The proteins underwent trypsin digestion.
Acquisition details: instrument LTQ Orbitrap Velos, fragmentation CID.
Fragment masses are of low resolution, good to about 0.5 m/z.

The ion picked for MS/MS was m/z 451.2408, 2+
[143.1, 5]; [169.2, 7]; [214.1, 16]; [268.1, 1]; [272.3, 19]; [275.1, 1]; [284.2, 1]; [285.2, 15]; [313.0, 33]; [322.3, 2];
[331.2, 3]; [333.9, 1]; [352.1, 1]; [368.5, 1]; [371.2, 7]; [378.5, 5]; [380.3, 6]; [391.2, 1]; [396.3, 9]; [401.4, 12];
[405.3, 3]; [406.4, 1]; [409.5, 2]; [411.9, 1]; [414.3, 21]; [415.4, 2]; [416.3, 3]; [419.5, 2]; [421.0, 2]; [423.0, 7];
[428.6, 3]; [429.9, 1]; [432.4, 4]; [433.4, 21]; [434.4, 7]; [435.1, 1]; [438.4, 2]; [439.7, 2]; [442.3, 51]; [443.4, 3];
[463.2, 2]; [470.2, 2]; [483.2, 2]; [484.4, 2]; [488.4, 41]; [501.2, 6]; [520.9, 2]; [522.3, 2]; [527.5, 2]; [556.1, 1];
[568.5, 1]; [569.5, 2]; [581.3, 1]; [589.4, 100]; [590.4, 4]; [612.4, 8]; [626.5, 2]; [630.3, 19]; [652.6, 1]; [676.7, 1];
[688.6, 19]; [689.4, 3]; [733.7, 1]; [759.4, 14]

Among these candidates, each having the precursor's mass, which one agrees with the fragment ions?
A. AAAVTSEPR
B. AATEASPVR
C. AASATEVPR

Selected: A, AAAVTSEPR.

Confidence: 99%
Identified fragments: 143.1: b2 | 214.1: b3 | 272.3: y2 | 285.2: a4 | 313.0: b4 | 380.3: y7^2 | 396.3: b5-H2O | 401.4: y3 | 414.3: b5 | 415.4: b5 M+1 | 442.3: prec-H2O^2 | 488.4: y4 | 501.2: b6 | 589.4: y5 | 590.4: y5 M+1 | 612.4: b7-H2O | 630.3: b7 | 688.6: y6 | 759.4: y7